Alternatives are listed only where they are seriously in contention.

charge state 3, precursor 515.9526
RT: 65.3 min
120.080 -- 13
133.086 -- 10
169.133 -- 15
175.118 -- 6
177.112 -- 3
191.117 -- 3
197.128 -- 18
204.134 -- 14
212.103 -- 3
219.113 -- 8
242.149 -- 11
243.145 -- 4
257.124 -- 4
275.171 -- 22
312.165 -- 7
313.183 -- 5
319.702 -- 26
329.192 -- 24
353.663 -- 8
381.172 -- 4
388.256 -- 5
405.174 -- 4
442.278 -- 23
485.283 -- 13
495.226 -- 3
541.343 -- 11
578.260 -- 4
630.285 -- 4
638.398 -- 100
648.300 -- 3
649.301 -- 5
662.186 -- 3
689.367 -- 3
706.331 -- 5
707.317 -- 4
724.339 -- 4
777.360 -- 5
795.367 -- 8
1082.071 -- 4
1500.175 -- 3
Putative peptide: FAFEQTAIPVIPGR
Confidence: near certain, 99%
Modified residues: none
Calculated monoisotopic mass: 1544.8351 Da
Mass error: +0.6 ppm
Share of listed intensity explained: 66%
Ion assignments: 638.398 (y6) | 319.702 (y6(2+)) | 329.192 (y3) | 442.278 (y4) | 197.128 (internal-PV) | 169.133 (internal-PV-28) | 120.080 (imm. F) | 541.343 (y5) | 219.113 (b2) | 795.367 (b7) | 312.165 (y3-17) | 175.118 (y1) | 777.360 (b7-18) | 405.174 (internal-FEQ) | 724.339 (b6) | 495.226 (b4) | 191.117 (a2)

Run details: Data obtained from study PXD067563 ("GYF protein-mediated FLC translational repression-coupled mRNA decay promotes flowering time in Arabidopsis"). Sample species: Arabidopsis thaliana. Sample conditions: material: seedlings; time: 1 week old; genotype: wild type; treatment: GFP-Trap pull-down; extract: GFP-Trap immunoprecipitate, on-bead digest. Proteolysis was carried out with trypsin. Data were collected with HCD fragmentation on Orbitrap Eclipse.